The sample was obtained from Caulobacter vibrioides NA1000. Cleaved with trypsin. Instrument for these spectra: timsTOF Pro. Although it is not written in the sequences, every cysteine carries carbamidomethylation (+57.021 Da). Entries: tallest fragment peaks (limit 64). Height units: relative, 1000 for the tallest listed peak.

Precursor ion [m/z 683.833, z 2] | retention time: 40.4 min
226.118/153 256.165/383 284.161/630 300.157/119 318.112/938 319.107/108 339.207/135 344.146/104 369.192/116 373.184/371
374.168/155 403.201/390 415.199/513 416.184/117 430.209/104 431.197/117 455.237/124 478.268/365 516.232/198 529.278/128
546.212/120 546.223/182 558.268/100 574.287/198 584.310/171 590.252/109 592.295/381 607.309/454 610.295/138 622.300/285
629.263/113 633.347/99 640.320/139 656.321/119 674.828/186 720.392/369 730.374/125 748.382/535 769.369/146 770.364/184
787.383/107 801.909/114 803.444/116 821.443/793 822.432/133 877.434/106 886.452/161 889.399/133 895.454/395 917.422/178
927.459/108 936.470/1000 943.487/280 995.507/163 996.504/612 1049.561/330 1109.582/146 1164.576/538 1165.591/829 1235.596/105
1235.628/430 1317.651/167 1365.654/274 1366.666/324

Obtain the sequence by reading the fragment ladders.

The precursor at m/z 683.833, charge 2+, has a neutral mass of 1365.651 Da.

Start at 19.018 (water plus a proton) and follow the y series from the C-terminus:
y ion 478.268: +459.250 = a gap, not read here
y ion 607.309: +129.041 = E
y ion 720.392: +113.083 = L/I
y ion 821.443: +101.051 = T
y ion 936.470: +115.027 = D
y ion 1049.561: +113.091 = L/I
y ion 1164.576: +115.015 = D
y ion 1235.628: +71.052 = A
From the final y ion to the full peptide (MH+): 131.03 = M

Stepping through the b ions from the N-terminus, beginning from a proton (1.007):
b ion 318.112: +317.105 = a gap consistent with M + W
b ion 431.197: +113.085 = L/I
b ion 546.223: +115.026 = D
b ion 889.399: +343.176 = a gap, not read here
Going from the last b ion to the whole peptide (MH+ minus water): 459.25 = a gap, not read here

Putting the steps together: MADLDTLE(459.250 Da). This is not a full sequence. Each L may be isoleucine.

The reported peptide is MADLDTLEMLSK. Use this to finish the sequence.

Gap 459.250 -> MLSK (459.252)
Its calculated mass is 1365.652 Da, and the precursor gives 1365.651.

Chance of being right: 99%
Identified fragments: 936.470: y8, 318.112: b3, 821.443: y7, 1164.576: y10, 607.309: y5, 1235.628: y11, 403.201: a4, 720.392: y6, 478.268: y4, 1049.561: y9, 1366.666: precursor, 574.287: y10-NH3 2+, 674.828: precursor-H2O 2+, 546.223: b5, 889.399: b8, 300.157: int ADL, 431.197: b4, 803.444: y7-H2O, 629.263: b6-H2O, 344.146: int DLD